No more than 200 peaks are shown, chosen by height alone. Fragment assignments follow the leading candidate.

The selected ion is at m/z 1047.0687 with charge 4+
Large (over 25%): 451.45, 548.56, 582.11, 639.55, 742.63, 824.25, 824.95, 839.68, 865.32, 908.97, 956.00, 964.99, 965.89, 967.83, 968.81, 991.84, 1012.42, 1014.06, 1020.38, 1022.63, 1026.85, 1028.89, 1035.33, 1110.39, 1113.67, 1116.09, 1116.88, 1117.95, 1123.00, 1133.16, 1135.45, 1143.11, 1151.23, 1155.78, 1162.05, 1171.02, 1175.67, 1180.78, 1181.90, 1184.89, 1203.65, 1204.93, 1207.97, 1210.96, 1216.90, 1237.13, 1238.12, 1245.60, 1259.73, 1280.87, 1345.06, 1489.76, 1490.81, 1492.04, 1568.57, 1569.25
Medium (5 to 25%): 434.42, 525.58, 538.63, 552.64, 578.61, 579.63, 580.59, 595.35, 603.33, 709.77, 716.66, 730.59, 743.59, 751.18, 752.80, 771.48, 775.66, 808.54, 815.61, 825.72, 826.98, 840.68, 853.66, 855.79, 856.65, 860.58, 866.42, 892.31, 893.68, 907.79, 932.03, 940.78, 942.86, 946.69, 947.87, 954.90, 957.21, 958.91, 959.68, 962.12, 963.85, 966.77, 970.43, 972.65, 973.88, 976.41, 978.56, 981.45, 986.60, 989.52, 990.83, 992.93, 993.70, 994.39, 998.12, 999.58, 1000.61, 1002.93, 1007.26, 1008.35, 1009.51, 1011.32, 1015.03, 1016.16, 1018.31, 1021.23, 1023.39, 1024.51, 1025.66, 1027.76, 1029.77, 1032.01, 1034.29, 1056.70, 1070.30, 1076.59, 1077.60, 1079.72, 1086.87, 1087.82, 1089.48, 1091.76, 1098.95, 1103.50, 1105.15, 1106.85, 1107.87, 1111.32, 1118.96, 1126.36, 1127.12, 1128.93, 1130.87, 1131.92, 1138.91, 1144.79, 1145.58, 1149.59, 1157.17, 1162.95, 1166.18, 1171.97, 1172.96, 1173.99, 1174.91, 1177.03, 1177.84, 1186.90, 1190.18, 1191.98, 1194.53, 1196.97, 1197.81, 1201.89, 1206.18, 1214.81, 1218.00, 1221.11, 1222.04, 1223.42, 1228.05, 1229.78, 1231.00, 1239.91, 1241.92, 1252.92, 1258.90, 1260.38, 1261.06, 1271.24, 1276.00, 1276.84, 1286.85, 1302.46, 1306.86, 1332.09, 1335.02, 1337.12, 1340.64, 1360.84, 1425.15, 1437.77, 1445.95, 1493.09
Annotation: 451.45: y1, 582.11: b5++, 639.55: y3, 730.59: b4, 839.68: y5, 840.68: y5 M+1, 865.32: b10++, 1022.63: b13++, 1123.00: b15++, 1128.93: y18++, 1207.97: y9, 1237.13: b17++, 1259.73: b6, 1425.15: b20++, 1489.76: b21++, 1568.57: b23++
Likeliest peptide: (tmtpro)-EPQAK(tmtpro)PQLDLSIDSLDLSC(cam)EEGTPLSITSK(tmtpro) with an M+1 precursor (toss-up, 45%) or (tmtpro)-EPQAK(tmtpro)PQ(deam)LDLSIDSLDLSC(cam)EEGTPLSITSK(tmtpro) (long shot, 20%) or (tmtpro)-EPQ(deam)AK(tmtpro)PQLDLSIDSLDLSC(cam)EEGTPLSITSK(tmtpro) (long shot, 15%) or anything else (long shot, 20%)
Protein match: Nuclear mitotic apparatus protein 1 (NUMA1, Q14980)
Taxon: Homo sapiens

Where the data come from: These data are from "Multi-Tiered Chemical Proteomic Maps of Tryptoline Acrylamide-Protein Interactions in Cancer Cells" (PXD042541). The biological material was derived from Homo sapiens. Protease for the digest: trypsin. Spectra were acquired by CID fragmentation. Fragments were measured at unit resolution, so match them within 0.5 m/z.